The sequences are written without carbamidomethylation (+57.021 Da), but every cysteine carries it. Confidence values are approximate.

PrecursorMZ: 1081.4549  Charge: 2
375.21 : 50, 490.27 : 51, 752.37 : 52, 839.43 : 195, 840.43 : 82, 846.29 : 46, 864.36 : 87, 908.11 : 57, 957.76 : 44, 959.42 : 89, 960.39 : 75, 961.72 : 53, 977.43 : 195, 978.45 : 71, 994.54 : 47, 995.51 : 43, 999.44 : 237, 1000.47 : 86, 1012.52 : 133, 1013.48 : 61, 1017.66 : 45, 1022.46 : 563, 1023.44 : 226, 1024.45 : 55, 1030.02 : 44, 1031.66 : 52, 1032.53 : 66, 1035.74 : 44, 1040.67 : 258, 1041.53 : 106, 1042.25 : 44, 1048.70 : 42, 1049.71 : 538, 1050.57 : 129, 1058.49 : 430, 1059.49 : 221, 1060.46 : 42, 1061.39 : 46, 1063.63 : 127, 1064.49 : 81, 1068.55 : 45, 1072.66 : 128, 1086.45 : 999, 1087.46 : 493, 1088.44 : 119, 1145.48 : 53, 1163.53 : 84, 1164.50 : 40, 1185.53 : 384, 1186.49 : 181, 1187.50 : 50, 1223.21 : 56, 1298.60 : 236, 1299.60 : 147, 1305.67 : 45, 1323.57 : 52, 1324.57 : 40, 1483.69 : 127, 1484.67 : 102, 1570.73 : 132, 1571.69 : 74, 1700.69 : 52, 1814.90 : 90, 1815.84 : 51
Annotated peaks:
375.21: y3
490.27: y4
752.37: y6
839.43: y7
840.43: y7 isotope
846.29: b8-H2O
864.36: b8
908.11: y16++
959.42: b9-H2O
977.43: b9
978.45: b9 isotope
999.44: y8
1000.47: y8 isotope
1058.49: b10-H2O
1068.55: y9-H2O
1072.66: precursor-H2O++
1086.45: y9
1087.46: y9 isotope
1145.48: b11-H2O
1163.53: b11
1164.50: b11 isotope
1185.53: y10
1186.49: y10 isotope
1298.60: y11
1299.60: y11 isotope
1305.67: b12-H2O
1323.57: b12
1324.57: b12 isotope
1483.69: y13
1484.67: y13 isotope
1570.73: y14
1571.69: y14 isotope
1814.90: y16
1815.84: y16 isotope
Best match: M[+15.9949]TVDESGQLVSCSM[+15.9949]DDTVR
Reliability: 99%
Molecular formula: C83H140N24O37S3
Theoretical neutral mass: 2160.8973 Da
Error: -1.0 ppm
Intensity explained: 60%
Protein match: WD repeat-containing protein 1 (WDR1, F6Z8W0)
Location: 371-389
Protein's organism: Equus caballus
Order taken from the database: M1-V3, D4-E5, G7-Q8, M14-D15, T17-R19

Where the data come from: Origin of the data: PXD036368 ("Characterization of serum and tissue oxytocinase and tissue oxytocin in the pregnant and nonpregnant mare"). Taxon: Equus caballus. Protein digestion was performed with trypsin. The data come from Orbitrap Fusion. Fragments were measured at unit resolution, so match them within 0.5 m/z.